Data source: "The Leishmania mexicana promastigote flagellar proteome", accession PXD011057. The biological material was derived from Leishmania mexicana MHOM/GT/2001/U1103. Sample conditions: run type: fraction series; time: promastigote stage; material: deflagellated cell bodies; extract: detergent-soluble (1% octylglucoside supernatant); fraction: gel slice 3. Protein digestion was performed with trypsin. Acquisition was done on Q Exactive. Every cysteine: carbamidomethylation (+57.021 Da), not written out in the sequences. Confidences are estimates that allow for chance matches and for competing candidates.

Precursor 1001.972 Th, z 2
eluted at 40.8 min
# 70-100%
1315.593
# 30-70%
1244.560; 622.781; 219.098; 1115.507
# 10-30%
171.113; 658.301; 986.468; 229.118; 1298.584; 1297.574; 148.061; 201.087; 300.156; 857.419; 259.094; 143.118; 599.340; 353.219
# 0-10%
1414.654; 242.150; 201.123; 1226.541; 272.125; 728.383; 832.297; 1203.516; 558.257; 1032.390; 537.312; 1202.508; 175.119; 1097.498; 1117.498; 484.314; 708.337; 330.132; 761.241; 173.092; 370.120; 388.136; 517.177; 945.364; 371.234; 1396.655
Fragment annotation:
148.061: y1
219.098: y2
171.113: b2
371.234: b4
484.314: b5
599.340: b6
728.383: b7
857.419: b8
986.468: b9
1115.507: b10
1244.560: b11
1315.593: b12
1414.654: b13
201.087: y2-18
300.156: y3-18
353.219: b4-18
1097.498: b10-18
1226.541: b11-18
1297.574: b12-18
1396.655: b13-18
143.118: a2
201.123: internal-LS
229.118: internal-LD
242.150: internal-AAV
259.094: internal-EE
272.125: internal-EAA
330.132: internal-EEA
388.136: internal-EEE
517.177: internal-EEEE
1298.584: b12-18 13C
Peptide call: LGLSLDEEEEEAVEAAVAE
Probability: 99%
Modifications: none
Chemical formula: C84H135N19O37
Backbone bonds with an ion: 13 of 18
Source protein: Heat shock protein 83-1 (LMXM_32_0312, E9B3L2)
Residues: 666-684
Order not fixed by the main ion series: L1-G2, L3-S4, E14-V17